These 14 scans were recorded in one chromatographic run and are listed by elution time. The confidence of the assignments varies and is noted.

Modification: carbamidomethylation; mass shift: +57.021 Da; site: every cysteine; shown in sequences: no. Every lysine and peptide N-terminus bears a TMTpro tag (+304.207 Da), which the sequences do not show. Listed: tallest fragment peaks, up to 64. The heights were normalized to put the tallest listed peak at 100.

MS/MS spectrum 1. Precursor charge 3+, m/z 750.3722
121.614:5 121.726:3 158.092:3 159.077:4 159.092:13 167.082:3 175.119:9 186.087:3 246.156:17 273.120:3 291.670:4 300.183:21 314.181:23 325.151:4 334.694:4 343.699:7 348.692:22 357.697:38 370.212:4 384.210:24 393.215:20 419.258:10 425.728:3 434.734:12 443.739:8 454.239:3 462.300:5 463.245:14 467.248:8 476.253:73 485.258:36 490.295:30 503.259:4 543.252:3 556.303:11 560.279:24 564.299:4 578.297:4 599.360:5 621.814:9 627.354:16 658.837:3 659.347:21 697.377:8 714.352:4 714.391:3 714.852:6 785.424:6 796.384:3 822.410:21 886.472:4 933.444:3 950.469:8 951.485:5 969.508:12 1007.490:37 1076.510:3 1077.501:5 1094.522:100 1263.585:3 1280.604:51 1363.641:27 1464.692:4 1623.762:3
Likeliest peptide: NAHSATT(-h2o)WSGQYVGGAEAR
Confidence: good
Runners-up: n/a
Annotated peaks:
y1-NH3+	158.092
internal-SA	159.077
immonium W	159.092
y1+	175.119
internal-GQ	186.087
y2+	246.156
internal-SGQ	273.120
b3++	314.181
b4-H2O++	348.692
b4++	357.697
b5-H2O++	384.210
b5++	393.215
b1+	419.258
b6-H2O++	434.734
b6++	443.739
a2+	462.300
b7-H2O++	476.253
b7++	485.258
b2+	490.295
y5+	503.259
y6-NH3+	543.252
y6+	560.279
b8++	578.297
a3+	599.360
b9++	621.814
b3+	627.354
y7+	659.347
b11++	714.352
b4+	714.391
b11++ M+1	714.852
b5+	785.424
y8+	822.410
b6+	886.472
y9-NH3+	933.444
y9+	950.469
b7+	969.508
y10+	1007.490
y11-H2O+	1076.510
y11-NH3+	1077.501
y11+	1094.522
y12-NH3+	1263.585
y12+	1280.604
y13+	1363.641
y14+	1464.692

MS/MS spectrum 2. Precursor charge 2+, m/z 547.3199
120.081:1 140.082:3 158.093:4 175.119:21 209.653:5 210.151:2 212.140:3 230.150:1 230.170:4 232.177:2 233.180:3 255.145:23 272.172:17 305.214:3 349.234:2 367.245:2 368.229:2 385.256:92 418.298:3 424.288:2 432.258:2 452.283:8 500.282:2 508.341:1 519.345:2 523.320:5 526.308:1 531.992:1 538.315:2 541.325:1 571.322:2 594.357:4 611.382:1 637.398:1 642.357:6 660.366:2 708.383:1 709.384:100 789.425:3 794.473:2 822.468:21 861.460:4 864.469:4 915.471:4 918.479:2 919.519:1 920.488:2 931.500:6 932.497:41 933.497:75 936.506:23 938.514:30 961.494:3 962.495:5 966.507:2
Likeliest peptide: FAADIPR
Confidence: firm
Runners-up: n/a
Annotated peaks:
immonium F	120.081
y1-NH3+	158.093
y1+	175.119
y2-NH3+	255.145
y2+	272.172
tag ion	305.214
y3-H2O+	367.245
y3-NH3+	368.229
y3+	385.256
a1+	424.288
b1+	452.283
y4+	500.282
b2+	523.320
p-H2O++	538.315
y5+	571.322
b3+	594.357
y6+	642.357
b4+	709.384
a5+	794.473
b5+	822.468
b6+	919.519

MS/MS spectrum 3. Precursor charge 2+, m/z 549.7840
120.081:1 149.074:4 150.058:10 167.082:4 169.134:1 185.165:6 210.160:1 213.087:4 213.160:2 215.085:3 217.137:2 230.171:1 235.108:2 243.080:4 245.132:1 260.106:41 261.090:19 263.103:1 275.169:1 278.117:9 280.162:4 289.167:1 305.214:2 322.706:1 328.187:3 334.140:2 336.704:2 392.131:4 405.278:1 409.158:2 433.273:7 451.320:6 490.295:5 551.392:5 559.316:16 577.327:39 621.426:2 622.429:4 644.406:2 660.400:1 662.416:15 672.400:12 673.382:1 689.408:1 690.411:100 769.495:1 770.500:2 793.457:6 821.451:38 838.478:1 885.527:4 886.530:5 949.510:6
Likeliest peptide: QGSLMQM
Confidence: firm
Runners-up: n/a
Annotated peaks:
y1+	150.058
internal-LM-CO	217.137
internal-LM	245.132
y2-H2O+	260.106
y2-NH3+	261.090
y2+	278.117
tag ion	305.214
y3-NH3+	392.131
a1+	405.278
y3+	409.158
b1+	433.273
b2+	490.295
b3-H2O+	559.316
b3+	577.327
a4+	662.416
b4-H2O+	672.400
b4-NH3+	673.382
b4+	690.411
a5+	793.457
b5+	821.451
b6+	949.510

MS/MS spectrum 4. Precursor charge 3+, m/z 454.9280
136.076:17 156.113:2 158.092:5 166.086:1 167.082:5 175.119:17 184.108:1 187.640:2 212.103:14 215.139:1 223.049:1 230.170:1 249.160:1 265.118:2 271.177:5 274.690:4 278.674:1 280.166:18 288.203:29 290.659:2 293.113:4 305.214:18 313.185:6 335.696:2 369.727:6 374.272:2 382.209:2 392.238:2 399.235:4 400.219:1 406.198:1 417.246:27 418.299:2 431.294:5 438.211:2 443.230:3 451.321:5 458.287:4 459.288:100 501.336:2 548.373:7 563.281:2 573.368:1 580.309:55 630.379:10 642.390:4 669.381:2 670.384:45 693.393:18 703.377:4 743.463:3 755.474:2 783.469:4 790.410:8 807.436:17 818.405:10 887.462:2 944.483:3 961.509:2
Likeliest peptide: PGPNIYELR
Confidence: firm
Runners-up: n/a
Annotated peaks:
immonium Y	136.076
y1-NH3+	158.092
y1+	175.119
internal-PN-CO	184.108
internal-PN	212.103
internal-YE-CO	265.118
y2-NH3+	271.177
y2+	288.203
y4++	290.659
internal-YE	293.113
tag ion	305.214
a1+	374.272
internal-GPNI	382.209
y3-H2O+	399.235
y3-NH3+	400.219
internal-IYE	406.198
y3+	417.246
a2+	431.294
b2+	459.288
y4-NH3+	563.281
y4+	580.309
a4+	642.390
b4+	670.384
y5+	693.393
a5+	755.474
b5+	783.469
y6-NH3+	790.410
y6+	807.436
y7-NH3+	887.462
y8-NH3+	944.483
y8+	961.509

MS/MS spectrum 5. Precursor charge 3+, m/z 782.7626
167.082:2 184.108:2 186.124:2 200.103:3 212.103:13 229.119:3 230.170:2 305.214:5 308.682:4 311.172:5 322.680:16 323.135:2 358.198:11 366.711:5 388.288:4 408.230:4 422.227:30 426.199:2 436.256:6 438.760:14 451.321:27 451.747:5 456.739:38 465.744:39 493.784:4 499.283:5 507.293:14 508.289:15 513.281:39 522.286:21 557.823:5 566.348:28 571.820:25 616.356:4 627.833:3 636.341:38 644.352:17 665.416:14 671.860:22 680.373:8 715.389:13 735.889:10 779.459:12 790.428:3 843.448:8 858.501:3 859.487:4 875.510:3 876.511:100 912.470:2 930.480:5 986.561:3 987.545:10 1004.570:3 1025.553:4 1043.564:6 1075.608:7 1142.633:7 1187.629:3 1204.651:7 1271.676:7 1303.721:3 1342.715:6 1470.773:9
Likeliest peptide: MAHAQSLVEAQPNVDK
Confidence: firm
Runners-up: n/a
Annotated peaks:
internal-PN-CO	184.108
internal-AQ	200.103
internal-PN	212.103
internal-VE	229.119
tag ion	305.214
internal-PNV	311.172
b3++	322.680
b4++	358.198
b5++	422.227
internal-EAQP	426.199
b1+	436.256
y5++	438.760
y1+	451.321
b6-H2O++	456.739
b6++	465.744
y6-H2O++	493.784
b2+	507.293
b7-H2O++	513.281
b7++	522.286
y2+	566.348
b8++	571.820
a3+	616.356
b9-NH3++	627.833
b9++	636.341
b3+	644.352
y3+	665.416
b10++	671.860
b4+	715.389
b11++	735.889
y4+	779.459
b5+	843.448
y5-H2O+	858.501
y5-NH3+	859.487
y5+	876.511
b6-H2O+	912.470
b6+	930.480
y6-H2O+	986.561
y6-NH3+	987.545
y6+	1004.570
b7-H2O+	1025.553
b7+	1043.564
y7+	1075.608
b8+	1142.633
y8-NH3+	1187.629
y8+	1204.651
b9+	1271.676
y9+	1303.721
b10+	1342.715
b11+	1470.773

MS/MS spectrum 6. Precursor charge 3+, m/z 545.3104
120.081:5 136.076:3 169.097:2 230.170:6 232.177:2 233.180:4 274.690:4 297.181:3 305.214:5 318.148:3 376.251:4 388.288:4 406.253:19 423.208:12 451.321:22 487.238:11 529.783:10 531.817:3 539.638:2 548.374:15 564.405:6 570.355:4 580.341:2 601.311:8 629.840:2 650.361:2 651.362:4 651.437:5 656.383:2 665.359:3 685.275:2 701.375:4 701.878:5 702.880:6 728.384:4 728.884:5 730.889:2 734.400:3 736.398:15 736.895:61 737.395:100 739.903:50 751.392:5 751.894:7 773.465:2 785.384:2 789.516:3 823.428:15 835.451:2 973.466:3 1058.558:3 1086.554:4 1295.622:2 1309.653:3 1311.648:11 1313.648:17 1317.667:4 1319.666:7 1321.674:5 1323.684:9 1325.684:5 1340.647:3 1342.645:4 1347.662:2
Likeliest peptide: AGFAGDQIPK with a sodium ion in place of a proton (+21.982 Da); the site is not settled
Confidence: tentative
Runners-up: n/a
Annotated peaks:
immonium F	120.081
y2++	274.690
tag ion	305.214
b1+	376.251
y1+	451.321
p-NH3+++	539.638
y2+	548.374
b3+	580.341
y9++	629.840
y4+	789.516
b7+	973.466
a8+	1058.558
b8+	1086.554

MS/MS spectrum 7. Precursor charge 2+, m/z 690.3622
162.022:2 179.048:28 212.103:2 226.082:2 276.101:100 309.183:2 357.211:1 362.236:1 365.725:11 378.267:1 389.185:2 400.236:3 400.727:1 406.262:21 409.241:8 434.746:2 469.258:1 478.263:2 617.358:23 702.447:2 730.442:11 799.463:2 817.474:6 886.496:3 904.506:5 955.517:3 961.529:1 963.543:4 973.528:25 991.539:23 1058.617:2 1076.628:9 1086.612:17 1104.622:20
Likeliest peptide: TPNLSSSLPC
Confidence: firm
Runners-up: n/a
Annotated peaks:
y1+	179.048
internal-PN	212.103
y2+	276.101
a1+	378.267
y3+	389.185
b1+	406.262
b3+	617.358
a4+	702.447
b4+	730.442
b5-H2O+	799.463
b5+	817.474
b6-H2O+	886.496
b6+	904.506
a7+	963.543
b7-H2O+	973.528
b7+	991.539
a8+	1076.628
b8-H2O+	1086.612
b8+	1104.622

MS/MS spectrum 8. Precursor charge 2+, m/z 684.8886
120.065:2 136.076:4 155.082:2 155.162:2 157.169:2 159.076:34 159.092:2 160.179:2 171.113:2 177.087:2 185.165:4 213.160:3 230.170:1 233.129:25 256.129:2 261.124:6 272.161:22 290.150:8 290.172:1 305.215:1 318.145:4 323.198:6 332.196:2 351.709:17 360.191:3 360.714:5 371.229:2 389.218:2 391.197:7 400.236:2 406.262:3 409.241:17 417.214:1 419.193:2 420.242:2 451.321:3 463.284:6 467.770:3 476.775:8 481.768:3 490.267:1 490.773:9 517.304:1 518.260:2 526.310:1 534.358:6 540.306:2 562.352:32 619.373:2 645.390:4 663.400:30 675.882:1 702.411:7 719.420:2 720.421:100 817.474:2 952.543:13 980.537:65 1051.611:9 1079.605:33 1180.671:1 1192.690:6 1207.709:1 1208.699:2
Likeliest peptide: TGVTGPYVLGT
Confidence: firm
Runners-up: n/a
Annotated peaks:
y1+	120.065
immonium Y	136.076
internal-GP	155.082
y2-H2O+	159.076
internal-LG	171.113
y2+	177.087
internal-VL-CO	185.165
internal-VL	213.160
internal-PY-CO	233.129
internal-TGP	256.129
internal-PY	261.124
y3-H2O+	272.161
y3+	290.172
tag ion	305.215
internal-GPY	318.145
internal-PYV	360.191
y4-H2O+	371.229
b1+	406.262
internal-GPYV	417.214
internal-TGPY	419.193
b2+	463.284
a3+	534.358
b3+	562.352
b4-H2O+	645.390
b4+	663.400
p-H2O++	675.882
b5-H2O+	702.411
b5+	720.421
b6+	817.474
a7+	952.543
b7+	980.537
a8+	1051.611
b8+	1079.605
b9+	1192.690

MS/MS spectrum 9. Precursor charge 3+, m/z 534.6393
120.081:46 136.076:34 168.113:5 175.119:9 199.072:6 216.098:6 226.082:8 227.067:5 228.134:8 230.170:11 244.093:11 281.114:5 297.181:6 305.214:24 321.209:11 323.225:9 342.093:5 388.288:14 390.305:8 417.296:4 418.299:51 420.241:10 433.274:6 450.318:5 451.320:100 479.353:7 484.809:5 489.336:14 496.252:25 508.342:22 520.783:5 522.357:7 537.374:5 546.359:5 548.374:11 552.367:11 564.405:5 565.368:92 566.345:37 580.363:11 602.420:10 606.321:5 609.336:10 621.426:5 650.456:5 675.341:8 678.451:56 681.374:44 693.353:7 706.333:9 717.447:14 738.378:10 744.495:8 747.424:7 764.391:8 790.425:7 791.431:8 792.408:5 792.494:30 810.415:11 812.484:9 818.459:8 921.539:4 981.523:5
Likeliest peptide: LFLNEDDK
Confidence: firm
Runners-up: n/a
Annotated peaks:
immonium F	120.081
internal-NE-CO	216.098
internal-NE-H2O	226.082
internal-LN	228.134
internal-NE	244.093
tag ion	305.214
a1+	390.305
b1+	418.299
y1+	451.320
a2+	537.374
b2+	565.368
y2+	566.345
a3+	650.456
b3+	678.451
y3+	681.374
y4-H2O+	792.408
b4+	792.494
y4+	810.415
b5+	921.539

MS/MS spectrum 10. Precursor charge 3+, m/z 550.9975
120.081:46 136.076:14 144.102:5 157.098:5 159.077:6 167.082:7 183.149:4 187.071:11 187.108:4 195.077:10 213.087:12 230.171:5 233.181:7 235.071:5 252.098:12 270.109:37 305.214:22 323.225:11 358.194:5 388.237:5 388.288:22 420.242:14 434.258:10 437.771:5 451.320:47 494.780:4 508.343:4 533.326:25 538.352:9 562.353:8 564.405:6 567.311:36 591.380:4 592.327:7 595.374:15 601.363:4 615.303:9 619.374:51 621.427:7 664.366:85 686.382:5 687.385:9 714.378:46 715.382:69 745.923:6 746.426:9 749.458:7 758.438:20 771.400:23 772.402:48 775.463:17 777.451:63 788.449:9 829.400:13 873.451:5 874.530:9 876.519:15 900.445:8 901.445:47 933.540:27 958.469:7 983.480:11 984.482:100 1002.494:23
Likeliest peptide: EVMIVGVGE(-h2o)K
Confidence: good
Runners-up: n/a
Annotated peaks:
tag ion	305.214
y5++	388.237
b1+	434.258
y6++	437.771
y1+	451.320
b2+	533.326
y2+	562.353
y3-H2O+	601.363
y3+	619.374
b3+	664.366
a4+	749.458
y5-NH3+	758.438
y5+	775.463
b4+	777.451
y6+	874.530
b5+	876.519
b6+	933.540

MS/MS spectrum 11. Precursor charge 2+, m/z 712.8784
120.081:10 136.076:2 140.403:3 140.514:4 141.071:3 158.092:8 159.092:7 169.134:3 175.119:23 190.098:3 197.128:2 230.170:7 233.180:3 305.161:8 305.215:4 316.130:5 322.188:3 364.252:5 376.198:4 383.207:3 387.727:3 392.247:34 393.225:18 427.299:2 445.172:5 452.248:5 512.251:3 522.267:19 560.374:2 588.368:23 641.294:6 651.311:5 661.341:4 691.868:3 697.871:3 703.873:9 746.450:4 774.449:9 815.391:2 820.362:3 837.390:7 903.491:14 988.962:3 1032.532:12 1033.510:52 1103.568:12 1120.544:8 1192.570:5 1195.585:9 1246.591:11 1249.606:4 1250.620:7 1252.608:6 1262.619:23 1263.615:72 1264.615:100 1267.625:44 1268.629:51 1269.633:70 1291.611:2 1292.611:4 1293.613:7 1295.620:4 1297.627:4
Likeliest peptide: SPVWEEAFR
Confidence: firm
Runners-up: n/a
Annotated peaks:
immonium F	120.081
y1-NH3+	158.092
immonium W	159.092
y1+	175.119
y2-NH3+	305.161
tag ion	305.215
y2+	322.188
a1+	364.252
y3-NH3+	376.198
internal-PVW	383.207
b1+	392.247
y3+	393.225
internal-WEE	445.172
internal-PVWE	512.251
y4+	522.267
a3+	560.374
b3+	588.368
internal-PVWEE	641.294
y5+	651.311
p-H2O++	703.873
a4+	746.450
b4+	774.449
y6-NH3+	820.362
y6+	837.390
b5+	903.491
b6+	1032.532
y8+	1033.510
b7+	1103.568

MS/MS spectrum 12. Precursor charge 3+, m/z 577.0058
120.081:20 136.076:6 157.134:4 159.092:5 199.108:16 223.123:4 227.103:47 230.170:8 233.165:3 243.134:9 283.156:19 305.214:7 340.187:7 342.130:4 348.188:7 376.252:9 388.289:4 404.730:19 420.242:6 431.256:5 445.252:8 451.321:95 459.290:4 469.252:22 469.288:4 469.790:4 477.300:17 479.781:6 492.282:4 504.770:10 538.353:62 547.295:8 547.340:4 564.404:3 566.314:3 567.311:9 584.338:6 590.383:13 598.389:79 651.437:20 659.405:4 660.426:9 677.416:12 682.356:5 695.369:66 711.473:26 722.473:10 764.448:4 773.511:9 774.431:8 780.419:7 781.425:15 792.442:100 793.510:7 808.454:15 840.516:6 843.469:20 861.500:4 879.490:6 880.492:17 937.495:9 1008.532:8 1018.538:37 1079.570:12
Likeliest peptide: ATLSDPELFK
Confidence: firm
Runners-up: n/a
Annotated peaks:
immonium F	120.081
internal-PE-CO	199.108
internal-PE	227.103
internal-EL	243.134
tag ion	305.214
internal-PEL	340.187
internal-DPE	342.130
b1+	376.252
y1+	451.321
b2-H2O+	459.290
y5++	469.288
y5++ M+1	469.790
b2+	477.300
b3+	590.383
y2+	598.389
b4-H2O+	659.405
b4+	677.416
y3+	711.473
a5+	764.448
b5-H2O+	774.431
b5+	792.442
y4+	840.516
b7+	1018.538

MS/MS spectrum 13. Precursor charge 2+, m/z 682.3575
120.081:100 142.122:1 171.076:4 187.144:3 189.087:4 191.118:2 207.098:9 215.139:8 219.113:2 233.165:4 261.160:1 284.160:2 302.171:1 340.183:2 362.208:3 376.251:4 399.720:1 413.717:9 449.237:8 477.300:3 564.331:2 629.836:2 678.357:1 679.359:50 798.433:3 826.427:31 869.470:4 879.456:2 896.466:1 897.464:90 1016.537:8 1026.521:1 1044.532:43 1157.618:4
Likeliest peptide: ATSDFAFITS
Confidence: firm
Runners-up: n/a
Annotated peaks:
immonium F	120.081
internal-IT-CO	187.144
y2-H2O+	189.087
internal-FA-CO	191.118
y2+	207.098
internal-IT	215.139
internal-FA	219.113
internal-FI-CO	233.165
internal-FI	261.160
y3-H2O+	302.171
internal-FIT	362.208
b1+	376.251
y4-H2O+	449.237
b2+	477.300
b3+	564.331
b4+	679.359
a5+	798.433
b5+	826.427
a6+	869.470
b6-H2O+	879.456
b6+	897.464
a7+	1016.537
b7-H2O+	1026.521
b7+	1044.532
b8+	1157.618

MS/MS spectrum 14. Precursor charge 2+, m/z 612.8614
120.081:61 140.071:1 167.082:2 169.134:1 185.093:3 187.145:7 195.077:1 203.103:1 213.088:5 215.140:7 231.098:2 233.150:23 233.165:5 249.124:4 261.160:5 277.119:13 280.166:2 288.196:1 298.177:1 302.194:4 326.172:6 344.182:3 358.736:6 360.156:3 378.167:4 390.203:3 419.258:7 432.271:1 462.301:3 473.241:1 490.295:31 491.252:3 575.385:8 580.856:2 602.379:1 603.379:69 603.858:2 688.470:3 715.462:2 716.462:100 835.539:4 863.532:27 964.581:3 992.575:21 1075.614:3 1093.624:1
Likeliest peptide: NAILFETI
Confidence: firm
Runners-up: n/a
Annotated peaks:
immonium F	120.081
internal-ET-CO	203.103
internal-ET-H2O	213.088
y2-H2O+	215.140
internal-ET	231.098
y2+	233.150
internal-LF-CO	233.165
internal-FE-CO	249.124
internal-LF	261.160
internal-FE	277.119
y3-H2O+	344.182
internal-FET-H2O	360.156
internal-FET	378.167
internal-LFE	390.203
b1+	419.258
a2+	462.301
b2+	490.295
y4-H2O+	491.252
a3+	575.385
b3+	603.379
p-H2O++	603.858
a4+	688.470
b4+	716.462
a5+	835.539
b5+	863.532
a6+	964.581
b6+	992.575
b7-H2O+	1075.614
b7+	1093.624

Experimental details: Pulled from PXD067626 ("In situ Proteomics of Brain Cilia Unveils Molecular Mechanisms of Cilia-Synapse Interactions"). Organism(s): Mus musculus. Sample conditions: extract: streptavidin-enriched biotinylated proteins; fraction: fraction 6. Protein cleavage by trypsin. Fragmented by HCD.